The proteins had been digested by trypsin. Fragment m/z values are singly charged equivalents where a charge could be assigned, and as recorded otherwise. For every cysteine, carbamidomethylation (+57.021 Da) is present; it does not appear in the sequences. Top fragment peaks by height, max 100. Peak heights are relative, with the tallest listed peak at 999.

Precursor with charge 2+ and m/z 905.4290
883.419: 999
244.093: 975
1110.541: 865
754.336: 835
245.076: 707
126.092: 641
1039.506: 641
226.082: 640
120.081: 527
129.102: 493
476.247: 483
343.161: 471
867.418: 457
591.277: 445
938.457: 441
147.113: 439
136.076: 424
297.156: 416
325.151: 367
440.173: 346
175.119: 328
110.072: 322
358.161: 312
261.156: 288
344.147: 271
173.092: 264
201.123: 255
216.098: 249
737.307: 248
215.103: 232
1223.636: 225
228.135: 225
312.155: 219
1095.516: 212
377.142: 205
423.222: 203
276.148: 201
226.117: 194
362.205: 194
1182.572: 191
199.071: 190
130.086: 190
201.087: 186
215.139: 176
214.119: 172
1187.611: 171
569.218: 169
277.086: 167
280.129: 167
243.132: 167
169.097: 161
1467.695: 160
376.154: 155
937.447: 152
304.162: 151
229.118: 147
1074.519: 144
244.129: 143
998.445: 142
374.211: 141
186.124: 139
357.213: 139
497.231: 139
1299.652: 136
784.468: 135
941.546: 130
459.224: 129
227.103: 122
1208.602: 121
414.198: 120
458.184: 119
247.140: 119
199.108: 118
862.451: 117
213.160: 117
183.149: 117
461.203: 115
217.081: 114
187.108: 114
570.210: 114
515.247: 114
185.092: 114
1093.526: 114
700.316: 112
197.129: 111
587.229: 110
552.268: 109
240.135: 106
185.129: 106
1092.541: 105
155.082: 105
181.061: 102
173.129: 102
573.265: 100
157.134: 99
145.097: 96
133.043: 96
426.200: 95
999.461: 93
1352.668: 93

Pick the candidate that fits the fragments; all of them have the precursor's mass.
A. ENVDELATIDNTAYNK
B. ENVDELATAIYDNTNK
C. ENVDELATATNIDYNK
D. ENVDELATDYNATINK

B, i.e. ENVDELATAIYDNTNK. Count of matched b and y ions: 13 for A, 18 for B, 14 for C and 13 for D.

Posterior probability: 0.99
Peak annotations:
147.113  y1
261.156  y2
362.205  y3
476.247  y4
591.277  y5
754.336  y6
867.418  y7
938.457  y8
1039.506  y9
1110.541  y10
1223.636  y11
1352.668  y12
1467.695  y13
244.093  b2
343.161  b3
458.184  b4
587.229  b5
700.316  b6
129.102  y1-H2O
130.086  y1-NH3
244.129  y2-NH3
459.224  y4-NH3
573.265  y5-H2O
737.307  y6-NH3
1092.541  y10-H2O
226.082  b2-H2O
325.151  b3-H2O
440.173  b4-H2O
569.218  b5-H2O
216.098  a2
145.097  int(AT-CO)
155.082  int(AT-H2O)
157.134  int(LA-CO)
173.092  int(AT)
185.129  int(LA)
186.124  int(NV-CO)
187.108  int(VD-CO)
214.119  int(NV)
215.103  int(VD)
215.139  int(EL-CO)
217.081  int(DE-CO)
243.132  int(EL)
245.076  int(DE)
344.147  int(VDE)
357.213  int(LATA)
358.161  int(DEL)
136.076  Imm-Y